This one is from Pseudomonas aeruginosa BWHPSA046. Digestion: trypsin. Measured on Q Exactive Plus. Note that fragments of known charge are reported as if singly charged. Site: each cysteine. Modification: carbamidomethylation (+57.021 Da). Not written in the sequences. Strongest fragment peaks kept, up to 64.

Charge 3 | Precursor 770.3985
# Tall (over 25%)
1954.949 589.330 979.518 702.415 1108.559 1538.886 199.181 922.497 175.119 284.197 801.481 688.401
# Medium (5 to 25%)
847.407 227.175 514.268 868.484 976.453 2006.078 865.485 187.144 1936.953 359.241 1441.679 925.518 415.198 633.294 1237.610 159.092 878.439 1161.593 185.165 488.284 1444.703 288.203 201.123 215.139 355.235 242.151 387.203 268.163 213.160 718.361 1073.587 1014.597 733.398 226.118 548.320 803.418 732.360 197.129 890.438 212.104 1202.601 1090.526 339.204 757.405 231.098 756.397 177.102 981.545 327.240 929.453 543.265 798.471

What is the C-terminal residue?
Arginine, R.

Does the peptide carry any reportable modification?
No, nothing to report.

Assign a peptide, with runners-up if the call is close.
LIGAPPGYVGFEEGGYLTEAIR (99%)

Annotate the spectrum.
[(175.119, "y1"), (187.144, "int(LT-CO)"), (197.129, "int(LT-H2O)"), (199.181, "a2"), (215.139, "int(LT)"), (226.118, "int(GAP)"), (227.175, "b2"), (231.098, "int(TE)"), (242.151, "int(IGA)"), (284.197, "b3"), (288.203, "y2"), (327.240, "a4"), (339.204, "int(IGAP)"), (355.235, "b4"), (359.241, "y3"), (415.198, "int(PPGY)"), (488.284, "y4"), (514.268, "int(PPGYV)"), (589.330, "y5"), (702.415, "y6"), (865.485, "y7"), (868.484, "b9"), (922.497, "y8"), (925.518, "b10"), (929.453, "y17^2"), (979.518, "y9"), (1108.559, "y10"), (1237.610, "y11"), (1441.679, "y13"), (1444.703, "b15"), (1936.953, "y18-H2O"), (1954.949, "y18")]

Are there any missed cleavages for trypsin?
No, none.

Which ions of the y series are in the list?
y1, y2, y3, y4, y5, y6, y7, y8, y9, y10, y11, y13, y17 and y18.

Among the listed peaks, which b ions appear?
b2, b3, b4, b9, b10 and b15.

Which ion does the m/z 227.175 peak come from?
m/z 227.175 corresponds to b2, i.e. the first 2 residues (LI), charge 1+.